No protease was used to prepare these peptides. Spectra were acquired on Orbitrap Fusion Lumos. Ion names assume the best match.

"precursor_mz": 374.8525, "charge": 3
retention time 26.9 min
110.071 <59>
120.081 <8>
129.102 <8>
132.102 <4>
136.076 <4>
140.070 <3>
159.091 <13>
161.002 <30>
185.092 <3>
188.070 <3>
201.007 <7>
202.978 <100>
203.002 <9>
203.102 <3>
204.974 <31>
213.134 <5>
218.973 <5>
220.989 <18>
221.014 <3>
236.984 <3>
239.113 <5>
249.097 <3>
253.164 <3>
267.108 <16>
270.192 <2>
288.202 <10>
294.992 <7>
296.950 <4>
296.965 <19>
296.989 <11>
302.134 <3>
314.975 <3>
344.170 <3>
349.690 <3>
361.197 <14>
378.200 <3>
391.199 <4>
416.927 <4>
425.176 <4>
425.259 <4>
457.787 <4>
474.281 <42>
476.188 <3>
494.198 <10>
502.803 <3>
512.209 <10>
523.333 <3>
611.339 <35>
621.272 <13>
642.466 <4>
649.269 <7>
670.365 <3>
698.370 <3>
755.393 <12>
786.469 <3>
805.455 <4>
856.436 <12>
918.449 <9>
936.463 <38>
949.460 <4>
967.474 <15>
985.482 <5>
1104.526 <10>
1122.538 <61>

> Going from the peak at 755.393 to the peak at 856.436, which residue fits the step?
Between the peaks lies a gap of 101.043, matching threonine (T), for which the residue mass is 101.048.

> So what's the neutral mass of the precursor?
With 1.00728 as the proton mass, (m/z − 1.00728) × 3 = 1121.536 Da.

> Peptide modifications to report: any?
No modification to report.

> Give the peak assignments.
precursor 1122.538, imm(H) 110.071, y3 474.281, y4 611.339, b2 267.108, y8-H2O 967.474, y2 361.197, a6 621.272, imm(W) 159.091, y7 856.436, y6 755.393, b5-H2O 494.198, b5 512.209, b8 918.449, b6 649.269, y8 985.482, a2 239.113, b4 425.176, y5 2+ 349.690, y2-NH3 344.170, y5 698.370, b2-H2O 249.097, y6 2+ 378.200

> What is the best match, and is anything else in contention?
HETGSHIRW (99%)

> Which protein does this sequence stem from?
Kinesin-like protein KIF1A (KIF1A, Q12756), residues 1183 to 1191.

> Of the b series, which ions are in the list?
b2, b4, b5, b6 and b8.

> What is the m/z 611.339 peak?
You are looking at y4 at m/z 611.339, which corresponds to the last 4 residues (HIRW), charge 1+.

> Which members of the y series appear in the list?
y2, y3, y4, y5, y6, y7 and y8.